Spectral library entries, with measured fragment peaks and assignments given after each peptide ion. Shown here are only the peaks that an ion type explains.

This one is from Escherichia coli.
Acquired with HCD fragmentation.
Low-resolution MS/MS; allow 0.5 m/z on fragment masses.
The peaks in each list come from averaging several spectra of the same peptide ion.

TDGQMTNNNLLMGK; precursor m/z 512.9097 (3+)
204.27   87 (y2)
217.16   50 (b2)
274.13   20 (b3)
335.16   100 (y3)
385.21   89 (b4-NH3)
402.23   67 (b4)
432.06   17 (b8++)
448.25   70 (y4)
449.24   28 (y4 iso1)
533.19   31 (b5)
561.42   35 (y5)
562.53   17 (y5 iso1)
675.44   24 (y6)
748.35   13 (b7)
Confidence: confident